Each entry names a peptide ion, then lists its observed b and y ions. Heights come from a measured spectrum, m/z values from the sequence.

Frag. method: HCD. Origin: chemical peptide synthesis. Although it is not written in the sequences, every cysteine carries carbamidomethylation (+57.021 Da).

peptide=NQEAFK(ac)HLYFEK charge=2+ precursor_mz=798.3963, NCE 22
'147.113': 59.0 y1, '243.109': 68.0 b2, '372.151': 56.0 b3, '423.224': 83.0 y3, '443.188': 29.0 b4
'586.287': 31.0 y4, '677.346': 73.0 y10 2+, '699.371': 28.0 y5, '725.344': 25.0 b11 2+, '741.375': 27.0 y11 2+
'760.362': 26.0 b6, '836.430': 89.0 y6, '1006.536': 63.0 y7, '1010.505': 66.0 b8, '1153.604': 80.0 y8
'1173.569': 68.0 b9, '1224.641': 83.0 y9, '1353.684': 100.0 y10, '1449.680': 87.0 b11

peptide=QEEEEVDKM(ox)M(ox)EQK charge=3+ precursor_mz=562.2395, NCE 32
'147.113': 50.9 y1, '258.108': 20.8 b2, '275.171': 41.5 y2, '349.646': 5.7 y5 2+, '387.151': 3.8 b3
'404.214': 9.4 y3, '413.694': 47.2 y6 2+, '471.207': 96.2 y7 2+, '516.194': 3.8 b4, '520.741': 100.0 y8 2+
'551.249': 30.2 y4, '585.263': 84.9 y9 2+, '645.236': 5.7 b5, '649.784': 71.7 y10 2+, '698.285': 32.1 y5
'714.305': 67.9 y11 2+, '778.826': 15.1 y12 2+, '826.380': 13.2 y6, '941.407': 22.6 y7, '1040.475': 5.7 y8

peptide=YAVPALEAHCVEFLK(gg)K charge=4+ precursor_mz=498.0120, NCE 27
'147.113': 7.0 y1, '235.108': 55.0 b2, '251.671': 2.0 y3 2+, '325.205': 2.0 y4 2+, '334.176': 12.0 b3
'389.251': 13.0 y2, '431.229': 1.0 b4, '439.261': 1.0 y6 2+, '502.266': 6.0 b5, '502.335': 11.0 y3
'519.276': 4.0 y7 2+, '520.273': 1.0 y12 3+, '552.624': 100.0 y13 3+, '556.763': 1.0 b10 2+, '585.647': 8.0 y14 3+
'587.805': 12.0 y8 2+, '606.298': 1.0 b11 2+, '615.350': 3.0 b6, '623.324': 9.0 y9 2+, '649.403': 16.0 y4
'670.819': 2.0 b12 2+, '687.845': 11.0 y10 2+, '744.393': 19.0 b7, '778.446': 8.0 y5, '779.906': 19.0 y12 2+
'828.432': 12.0 y13 2+, '877.514': 6.0 y6, '1037.545': 4.0 y7

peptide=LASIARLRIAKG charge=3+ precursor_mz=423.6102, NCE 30
'185.128': 6.0 b2, '204.134': 2.0 y2, '442.793': 1.0 y8 2+, '499.335': 2.0 y9 2+, '542.851': 68.0 y10 2+
'578.370': 100.0 y11 2+

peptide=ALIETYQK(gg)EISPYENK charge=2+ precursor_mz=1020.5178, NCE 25
'185.128': 8.0 b2, '261.156': 19.0 y2, '298.213': 11.0 b3, '390.198': 10.0 y3, '427.255': 11.0 b4
'528.303': 13.0 b5, '650.314': 89.0 y5, '691.366': 9.0 b6, '737.346': 100.0 y6, '756.870': 5.0 y11 2+
'807.394': 20.0 y12 2+, '819.425': 16.0 b7, '850.430': 24.0 y7, '871.915': 31.0 y13 2+, '928.457': 33.0 y14 2+
'947.465': 3.0 b15 2+, '979.473': 35.0 y8, '984.999': 5.0 y15 2+, '1061.563': 21.0 b8, '1190.605': 17.0 b9
'1221.611': 34.0 y9, '1303.689': 41.0 b10, '1349.670': 27.0 y10, '1390.721': 34.0 b11, '1512.733': 25.0 y11
'1613.781': 14.0 y12, '1650.837': 4.0 b13, '1742.823': 9.0 y13, '1779.880': 5.0 b14

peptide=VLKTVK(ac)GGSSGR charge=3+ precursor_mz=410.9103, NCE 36
'175.119': 13.0 y1, '213.160': 4.0 b2, '232.140': 5.0 y2, '319.172': 12.0 y3, '341.255': 3.0 b3
'345.680': 6.0 y7 2+, '406.204': 12.0 y4, '442.302': 9.0 b4, '463.226': 19.0 y5, '509.786': 10.0 y10 2+
'520.247': 100.0 y6, '541.371': 3.0 b5, '690.353': 40.0 y7, '789.421': 29.0 y8, '890.469': 55.0 y9

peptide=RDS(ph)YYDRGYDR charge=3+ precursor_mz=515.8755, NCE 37
'175.119': 100.0 y1, '227.108': 4.0 y3 2+, '272.135': 38.0 b2, '290.146': 10.0 y2, '333.670': 79.0 y5 2+
'391.183': 10.0 y6 2+, '453.209': 11.0 y3, '472.715': 10.0 y7 2+, '510.231': 65.0 y4, '554.246': 24.0 y8 2+

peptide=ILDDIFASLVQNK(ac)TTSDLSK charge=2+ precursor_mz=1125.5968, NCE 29
'147.113': 5.0 y1, '227.175': 26.0 b2, '234.145': 23.0 y2, '342.202': 17.0 b3, '347.229': 14.0 y3
'457.229': 99.0 b4, '462.256': 13.0 y4, '549.288': 27.0 y5, '570.313': 25.0 b5, '650.336': 34.0 y6
'717.382': 12.0 b6, '751.383': 50.0 y7, '788.419': 11.0 b7, '875.451': 16.0 b8, '921.489': 23.0 y8
'988.535': 10.0 b9, '1035.532': 57.0 y9, '1087.603': 7.0 b10, '1163.590': 76.0 y10, '1262.659': 100.0 y11
'1375.743': 39.0 y12, '1462.775': 81.0 y13, '1499.810': 2.0 b13, '1533.812': 53.0 y14, '1680.880': 52.0 y15
'1793.964': 2.0 y16

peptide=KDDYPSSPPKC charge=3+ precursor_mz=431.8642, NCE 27
'179.048': 11.0 y1, '244.129': 8.0 b2, '251.128': 37.0 y4 2+, '294.644': 5.0 y5 2+, '307.143': 5.0 y2
'310.140': 4.0 b5 2+, '353.656': 2.0 b6 2+, '359.156': 6.0 b3, '386.687': 3.0 y7 2+, '404.196': 44.0 y3
'494.225': 4.0 b9 2+, '501.249': 100.0 y4, '522.219': 66.0 b4, '588.281': 24.0 y5, '619.272': 2.0 b5
'675.313': 9.0 y6, '706.304': 9.0 b6, '793.336': 7.0 b7

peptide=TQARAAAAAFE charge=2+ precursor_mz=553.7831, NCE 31
'148.060': 24.0 y1, '230.114': 3.0 b2, '295.129': 48.0 y2, '335.685': 5.0 b7 2+, '366.166': 3.0 y3
'371.204': 19.0 b8 2+, '406.722': 9.0 b9 2+, '457.252': 2.0 b4, '528.289': 1.0 b5, '599.326': 4.0 b6
'670.363': 10.0 b7, '741.400': 29.0 b8, '812.437': 100.0 b9, '877.453': 5.0 y9, '959.506': 16.0 b10

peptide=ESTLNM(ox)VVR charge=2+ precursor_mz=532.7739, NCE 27
'175.119': 28.0 y1, '217.082': 6.0 b2, '274.187': 22.0 y2, '317.671': 7.0 y5 2+, '318.130': 6.0 b3
'373.256': 18.0 y3, '374.213': 12.0 y6 2+, '424.737': 14.0 y7 2+, '468.253': 4.0 y8 2+, '520.291': 28.0 y4
'634.334': 100.0 y5, '747.418': 25.0 y6, '848.466': 17.0 y7, '935.498': 3.0 y8